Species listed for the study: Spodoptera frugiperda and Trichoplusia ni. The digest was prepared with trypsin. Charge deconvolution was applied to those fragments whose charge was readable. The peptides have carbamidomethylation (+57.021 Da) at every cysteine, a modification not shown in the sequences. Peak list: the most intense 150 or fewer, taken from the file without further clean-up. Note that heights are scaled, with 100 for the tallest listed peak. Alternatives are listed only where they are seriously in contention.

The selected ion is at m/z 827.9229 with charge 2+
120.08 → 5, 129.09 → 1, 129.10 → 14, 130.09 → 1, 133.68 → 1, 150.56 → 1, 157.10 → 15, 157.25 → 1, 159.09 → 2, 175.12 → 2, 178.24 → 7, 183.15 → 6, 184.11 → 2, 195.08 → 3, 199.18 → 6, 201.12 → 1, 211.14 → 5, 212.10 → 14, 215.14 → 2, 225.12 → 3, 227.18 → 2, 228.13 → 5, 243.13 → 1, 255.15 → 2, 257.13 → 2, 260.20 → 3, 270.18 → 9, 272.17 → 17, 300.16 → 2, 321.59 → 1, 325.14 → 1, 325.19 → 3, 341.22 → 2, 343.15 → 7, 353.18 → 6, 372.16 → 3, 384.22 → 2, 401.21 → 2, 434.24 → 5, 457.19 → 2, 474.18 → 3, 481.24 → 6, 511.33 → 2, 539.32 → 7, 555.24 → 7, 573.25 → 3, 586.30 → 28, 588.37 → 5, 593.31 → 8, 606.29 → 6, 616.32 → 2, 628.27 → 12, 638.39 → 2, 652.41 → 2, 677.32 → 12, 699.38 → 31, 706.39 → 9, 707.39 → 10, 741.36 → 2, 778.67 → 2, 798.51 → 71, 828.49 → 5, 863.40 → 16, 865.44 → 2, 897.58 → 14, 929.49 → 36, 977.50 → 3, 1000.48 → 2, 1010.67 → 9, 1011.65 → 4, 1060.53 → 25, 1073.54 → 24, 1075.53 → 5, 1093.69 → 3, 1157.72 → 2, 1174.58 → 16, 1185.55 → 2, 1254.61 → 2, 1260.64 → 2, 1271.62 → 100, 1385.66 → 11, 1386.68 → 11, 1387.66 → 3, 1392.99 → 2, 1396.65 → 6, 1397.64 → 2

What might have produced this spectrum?
#1 (carb)-LINPNMMVLGQEPR: very likely, 90%

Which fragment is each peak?
129.10 is a1, 157.10 is b1, 175.12 is y1, 184.11 is int. NP-28, 212.10 is int. NP, 228.13 is int. IN, 255.15 is y2-17, 270.18 is b2, 272.17 is y2, 325.19 is int. INP, 343.15 is int. PNM, 384.22 is b3, 401.21 is y3, 457.19 is int. NPNM, 474.18 is int. PNMM, 573.25 is int. PNMMV, 586.30 is y5, 699.38 is y6, 741.36 is y13-17^2, 929.49 is y8, 1060.53 is y9, 1174.58 is y10, 1271.62 is y11, 1385.66 is y12, 1386.68 is y12 isotope

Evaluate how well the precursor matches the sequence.
theoretical_mz=827.9238; error=-1.1 ppm.

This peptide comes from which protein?
26S proteasome non-ATPase regulatory subunit 14 (LOC118281829, A0A2H1VXS1, Spodoptera frugiperda), residues 163 to 176.